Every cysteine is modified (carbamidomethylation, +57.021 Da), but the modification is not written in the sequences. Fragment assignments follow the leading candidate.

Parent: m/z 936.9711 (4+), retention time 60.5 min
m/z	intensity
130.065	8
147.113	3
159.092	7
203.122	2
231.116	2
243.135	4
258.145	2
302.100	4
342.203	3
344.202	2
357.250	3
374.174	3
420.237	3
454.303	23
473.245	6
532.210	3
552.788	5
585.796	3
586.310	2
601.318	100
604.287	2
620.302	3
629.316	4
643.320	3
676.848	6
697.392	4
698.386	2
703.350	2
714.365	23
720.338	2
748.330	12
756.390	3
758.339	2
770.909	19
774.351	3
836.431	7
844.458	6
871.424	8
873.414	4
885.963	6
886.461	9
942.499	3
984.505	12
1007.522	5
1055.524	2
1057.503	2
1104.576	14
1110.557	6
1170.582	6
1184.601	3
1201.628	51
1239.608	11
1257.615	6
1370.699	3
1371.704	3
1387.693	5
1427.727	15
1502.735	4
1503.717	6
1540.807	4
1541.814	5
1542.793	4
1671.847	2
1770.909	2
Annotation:
mz,ion
147.113,y1
159.092,immonium W
203.122,int. MV-CO
231.116,int. MV
243.135,int. IE
258.145,int. SLG
302.100,int. DGE
342.203,int. VIE
344.202,int. IMV
357.250,y3
374.174,int. IEM
454.303,y4
473.245,int. MVIE
552.788,y9++
601.318,y10++
697.392,y6
748.330,int. PPYFNE
756.390,b7
844.458,y7
871.424,b8
984.505,b9
1007.522,y8
1104.576,y9
1170.582,b10
1184.601,y10-NH3
1201.628,y10
1239.608,b11-H2O
1257.615,b11
1370.699,b12
1371.704,b12 isotope
1387.693,y12
1427.727,b13
1502.735,y13
1540.807,b14
1541.814,b14 isotope
1671.847,b15
1770.909,b16
Candidate: LPYGPEVDIWSLGIMVIEMVDGEPPYFNEPPLK
Reliability: probable
Modifications: none
Formula: C176H262N36O50S2
Precursor error: +1.2 ppm
Cleavages seen: 20 of 32
From protein: Serine/threonine-protein kinase PAK 4 (PAK4, O96013)
Residues: 490-522
Taxon: Homo sapiens
Residues the ladder does not order: L1-V7, I17-V20, G22-E23, N28-E29, P31-L32

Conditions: Derived from Homo sapiens. The digest was prepared with trypsin. The peptide ions were fragmented by HCD.